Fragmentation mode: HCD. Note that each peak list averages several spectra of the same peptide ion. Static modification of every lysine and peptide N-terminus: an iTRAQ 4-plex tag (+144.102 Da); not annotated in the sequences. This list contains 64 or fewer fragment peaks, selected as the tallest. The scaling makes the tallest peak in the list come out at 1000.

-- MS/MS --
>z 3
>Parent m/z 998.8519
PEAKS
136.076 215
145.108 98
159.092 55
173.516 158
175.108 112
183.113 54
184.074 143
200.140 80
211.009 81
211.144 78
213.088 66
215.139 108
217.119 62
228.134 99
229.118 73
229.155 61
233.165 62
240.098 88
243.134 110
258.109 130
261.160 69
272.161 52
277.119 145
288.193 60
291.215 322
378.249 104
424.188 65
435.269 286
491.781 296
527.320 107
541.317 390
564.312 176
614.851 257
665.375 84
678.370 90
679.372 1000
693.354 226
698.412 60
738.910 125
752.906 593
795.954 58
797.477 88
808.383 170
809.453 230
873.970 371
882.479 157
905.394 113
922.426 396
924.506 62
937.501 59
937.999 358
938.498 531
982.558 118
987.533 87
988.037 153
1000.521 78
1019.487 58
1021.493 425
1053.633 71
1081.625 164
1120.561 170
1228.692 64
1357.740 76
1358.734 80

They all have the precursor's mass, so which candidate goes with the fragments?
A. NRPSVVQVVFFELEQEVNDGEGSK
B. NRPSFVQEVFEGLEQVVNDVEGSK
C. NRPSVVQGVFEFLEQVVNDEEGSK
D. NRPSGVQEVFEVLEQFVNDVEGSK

Best fit: C

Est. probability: 99%
Explained peaks: whole tag (145.108); int VQ-28 (200.140); int LE-28 (215.139); int VQ (228.134); int FL-28 (233.165); int EQ-18 (240.098); int LE (243.134); int EQ (258.109); int FL (261.160); int FE (277.119); y1 (291.215); y2 (378.249); int FEF (424.188); y3 (435.269); b8^2 (491.781); b9^2 (541.317); y4 (564.312); b10^2 (614.851); b11^2 (679.372); y5 (693.354); b5 (698.412); b12^2 (752.906); b6 (797.477); y6 (808.383); b13^2 (809.453); b14^2 (873.970); y7-17 (905.394); y7 (922.426); b15^2 (937.999); b15^2 M+1 (938.498); b8 (982.558); b16^2 (987.533); b16^2 M+1 (988.037); y8 (1021.493); a9 (1053.633); b9 (1081.625); y9 (1120.561); b10 (1228.692); b11 (1357.740); b11 M+1 (1358.734)